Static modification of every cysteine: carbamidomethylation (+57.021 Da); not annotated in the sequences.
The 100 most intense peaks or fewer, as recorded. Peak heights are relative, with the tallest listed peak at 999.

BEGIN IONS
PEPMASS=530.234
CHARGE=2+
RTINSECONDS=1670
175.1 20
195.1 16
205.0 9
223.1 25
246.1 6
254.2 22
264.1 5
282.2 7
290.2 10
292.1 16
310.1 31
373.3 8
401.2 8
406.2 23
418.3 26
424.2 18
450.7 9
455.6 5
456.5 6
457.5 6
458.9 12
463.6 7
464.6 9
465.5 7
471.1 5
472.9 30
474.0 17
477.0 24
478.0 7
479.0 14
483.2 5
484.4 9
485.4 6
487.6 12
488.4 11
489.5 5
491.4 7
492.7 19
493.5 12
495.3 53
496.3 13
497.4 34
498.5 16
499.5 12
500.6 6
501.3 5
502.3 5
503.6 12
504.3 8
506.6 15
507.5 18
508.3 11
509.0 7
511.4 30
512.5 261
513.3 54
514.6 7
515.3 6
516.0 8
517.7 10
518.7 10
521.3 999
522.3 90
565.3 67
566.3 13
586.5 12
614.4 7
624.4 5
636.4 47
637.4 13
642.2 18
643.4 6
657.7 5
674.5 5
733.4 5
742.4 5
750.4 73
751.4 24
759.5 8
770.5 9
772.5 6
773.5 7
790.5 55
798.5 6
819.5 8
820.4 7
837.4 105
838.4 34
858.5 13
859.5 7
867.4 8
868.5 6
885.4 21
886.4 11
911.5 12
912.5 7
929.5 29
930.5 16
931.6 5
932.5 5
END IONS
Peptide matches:
1. [Formyl]-GHSNAFQDR: 90%
Elemental formula: C43H62N16O16; Calculated monoisotopic mass: 1058.4530 Da; Bond coverage: 6 of 8; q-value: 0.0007; From protein: Elongin-A (ELOA, Q14241); Residues: 213-221; Species: Homo sapiens; Neutral mass: 1058.453 Da
Ion assignments: y1 = 175.1; y3 = 418.3; y4 = 565.3; y5 = 636.4; y6 = 750.4; y7 = 837.4; b2 = 223.1; b3 = 310.1; b5 = 495.3; b8 = 885.4; b4-H2O = 406.2; precursor-H2O²⁺ = 521.3; b5 isotope = 496.3; y4 isotope = 566.3; y5 isotope = 637.4; y6 isotope = 751.4; y7 isotope = 838.4; b8 isotope = 886.4

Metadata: Taxon: Homo sapiens. Experimental condition: strain: JVM-3; material: cells; treatment: Siglec-7(R124A)-Fc binding-deficient control bait; extract: streptavidin pull-down of proximity-biotinylated proteins. enzyme=trypsin. Acquisition details: instrument LTQ Orbitrap Elite, fragmentation CID. Fragment masses are of low resolution, good to about 0.5 m/z.